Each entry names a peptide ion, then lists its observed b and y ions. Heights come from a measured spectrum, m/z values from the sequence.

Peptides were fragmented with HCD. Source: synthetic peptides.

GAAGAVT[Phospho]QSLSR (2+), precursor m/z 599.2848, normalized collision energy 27
(129.066,320) "b2"
(175.119,150) "y1"
(200.103,390) "b3"
(257.124,390) "b4"
(262.151,470) "y2"
(328.162,889) "b5"
(375.235,220) "y3"
(427.230,380) "b6"
(435.708,140) "y7^2"
(462.267,799) "y4"
(471.226,140) "y8^2"
(499.737,559) "y9^2"
(535.255,999) "y10^2"
(570.774,80) "y11^2"
(590.326,559) "y5"
(736.303,40) "b8"
(771.340,899) "y6"
(823.335,30) "b9"
(870.408,769) "y7"
(936.419,30) "b10"
(941.445,420) "y8"
(998.467,709) "y9"
(1069.504,210) "y10"

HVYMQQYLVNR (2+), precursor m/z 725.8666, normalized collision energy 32
(175.119,40) "y1"
(237.135,519) "b2"
(289.162,30) "y2"
(388.230,40) "y3"
(400.198,90) "b3"
(501.314,40) "y4"
(531.238,30) "b4"
(659.297,20) "b5"
(664.378,70) "y5"
(787.356,30) "b6"
(792.436,90) "y6"
(920.495,140) "y7"
(950.419,20) "b7"
(1051.535,230) "y8"
(1063.503,20) "b8"
(1214.599,999) "y9"
(1313.667,170) "y10"

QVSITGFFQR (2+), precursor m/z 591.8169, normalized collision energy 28
(175.119,80) "y1"
(228.134,360) "b2"
(303.178,60) "y2"
(315.166,90) "b3"
(378.195,50) "y6^2"
(428.250,10) "b4"
(434.737,30) "y7^2"
(450.246,180) "y3"
(478.253,20) "y8^2"
(597.314,120) "y4"
(654.336,659) "y5"
(755.383,999) "y6"
(868.468,150) "y7"
(880.456,10) "b8"
(955.500,999) "y8"
(1008.515,30) "b9"
(1054.568,40) "y9"

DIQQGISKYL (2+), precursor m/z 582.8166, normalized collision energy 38
(132.102,500) "y1"
(229.118,999) "b2"
(295.165,929) "y2"
(312.192,10) "y5^2"
(357.177,519) "b3"
(423.260,500) "y3"
(485.235,100) "b4"
(510.292,549) "y4"
(542.257,410) "b5"
(623.376,40) "y5"
(655.341,60) "b6"
(680.398,230) "y6"
(742.373,40) "b7"
(808.456,20) "y7"
(936.515,30) "y8"
(1033.531,50) "b9"

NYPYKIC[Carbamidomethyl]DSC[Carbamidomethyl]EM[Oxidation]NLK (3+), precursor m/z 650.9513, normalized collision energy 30
(147.113,114) "y1"
(260.197,62) "y2"
(278.114,146) "b2"
(374.240,42) "y3"
(521.275,42) "y4"
(707.312,187) "y11^2"
(788.844,166) "y12^2"
(810.348,62) "y6"
(837.370,999) "y13^2"
(897.380,73) "y7"
(1012.407,62) "y8"
(1172.438,177) "y9"
(1285.522,114) "y10"
(1413.617,21) "y11"

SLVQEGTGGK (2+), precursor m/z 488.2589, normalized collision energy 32
(147.113,50) "y1"
(201.123,919) "b2"
(204.134,60) "y2"
(261.156,160) "y3"
(300.192,90) "b3"
(338.667,60) "y7^2"
(362.203,70) "y4"
(388.201,130) "y8^2"
(419.225,320) "y5"
(548.267,559) "y6"
(676.326,619) "y7"
(775.394,999) "y8"

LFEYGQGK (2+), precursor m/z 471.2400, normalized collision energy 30
(147.113,70) "y1"
(204.134,160) "y2"
(261.160,300) "b2"
(332.193,70) "y3"
(389.214,320) "y4"
(390.202,50) "b3"
(414.698,30) "y7^2"
(552.278,529) "y5"
(681.320,999) "y6"
(828.389,470) "y7"

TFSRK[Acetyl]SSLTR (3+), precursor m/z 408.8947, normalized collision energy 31
(175.119,150) "y1"
(249.123,20) "b2"
(276.167,40) "y2"
(367.214,10) "y6^2"
(389.251,40) "y3"
(445.264,30) "y7^2"
(476.283,60) "y4"
(488.780,999) "y8^2"
(562.315,430) "y9^2"
(563.315,80) "y5"
(733.420,50) "y6"

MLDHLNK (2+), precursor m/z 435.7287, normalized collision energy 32
(147.113,709) "y1"
(245.132,190) "b2"
(261.156,480) "y2"
(313.666,140) "y5^2"
(360.159,100) "b3"
(370.208,380) "y6^2"
(374.240,360) "y3"
(497.218,180) "b4"
(511.299,669) "y4"
(610.302,240) "b5"
(626.326,999) "y5"
(739.410,819) "y6"

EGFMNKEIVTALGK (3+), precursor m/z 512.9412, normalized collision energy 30
(147.113,110) "y1"
(187.071,40) "b2"
(204.134,270) "y2"
(245.155,30) "y5^2"
(294.689,50) "y6^2"
(317.218,260) "y3"
(334.140,80) "b3"
(351.231,10) "y7^2"
(388.255,250) "y4"
(418.684,10) "b7^2"
(475.226,20) "b8^2"
(489.303,999) "y5"
(536.822,90) "y10^2"
(588.372,959) "y6"
(602.342,50) "y11^2"
(701.456,210) "y7"
(707.318,50) "b6"
(830.498,120) "y8"
(836.361,190) "b7"
(949.445,80) "b8"
(1048.513,10) "b9"

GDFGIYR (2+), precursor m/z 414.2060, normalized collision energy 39
(173.056,70) "b2"
(175.119,509) "y1"
(320.124,30) "b3"
(338.182,160) "y2"
(451.266,70) "y3"
(508.288,999) "y4"
(655.356,699) "y5"